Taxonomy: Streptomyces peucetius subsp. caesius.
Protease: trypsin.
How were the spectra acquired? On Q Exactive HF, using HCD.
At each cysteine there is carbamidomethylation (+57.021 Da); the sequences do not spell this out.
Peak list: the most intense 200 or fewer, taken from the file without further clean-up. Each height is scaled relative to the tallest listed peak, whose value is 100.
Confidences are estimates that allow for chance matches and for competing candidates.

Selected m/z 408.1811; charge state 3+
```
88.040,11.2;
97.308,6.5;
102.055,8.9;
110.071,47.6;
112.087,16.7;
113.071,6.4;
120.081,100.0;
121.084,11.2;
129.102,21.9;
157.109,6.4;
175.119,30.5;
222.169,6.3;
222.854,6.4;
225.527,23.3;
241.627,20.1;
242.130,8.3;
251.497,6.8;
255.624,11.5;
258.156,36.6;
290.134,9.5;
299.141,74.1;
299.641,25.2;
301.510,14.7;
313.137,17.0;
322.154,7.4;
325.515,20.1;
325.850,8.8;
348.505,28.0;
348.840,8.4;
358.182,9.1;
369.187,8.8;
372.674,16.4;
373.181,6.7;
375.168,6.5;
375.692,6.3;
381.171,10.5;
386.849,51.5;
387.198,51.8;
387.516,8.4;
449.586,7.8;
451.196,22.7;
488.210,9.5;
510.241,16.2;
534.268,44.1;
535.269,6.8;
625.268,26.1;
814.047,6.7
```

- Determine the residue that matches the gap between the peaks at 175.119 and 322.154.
  Gap 147.035: methionine (M) with oxidation, residue mass 147.035.

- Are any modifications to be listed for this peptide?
  Yes. The peptide carries the following: oxidation on M8.

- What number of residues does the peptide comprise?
  9 residues in total.

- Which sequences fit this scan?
  - DSREHFEM[+15.9949]R (prob. 99%)

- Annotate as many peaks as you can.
  a1 88.04; E immonium 102.06; H immonium 110.07; R-NH3 immonium 112.09; F immonium 120.08; F immonium isotope 121.08; y1-H2O 157.11; y1 175.12; y2-CH4SO 258.16; b5²⁺ 313.14; y2 322.15; int(SRE) 373.18; parent-CH4SO³⁺ 386.85; y3-CH4SO 387.20; y3 451.20; b4 488.21; int(SREH) 510.24; y4-CH4SO 534.27; y4-CH4SO isotope 535.27; b5 625.27

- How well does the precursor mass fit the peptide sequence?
  Theory gives m/z 408.1805; the error is then +1.5 ppm.

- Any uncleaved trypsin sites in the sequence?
  Yes; the enzyme missed 1, after R3.

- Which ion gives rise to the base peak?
  m/z: 120.081 | Ion: F immonium | Description: the immonium ion of phenylalanine

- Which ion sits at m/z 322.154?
  That peak, m/z 322.154, is y2: the last 2 residues (MR), charge 1+.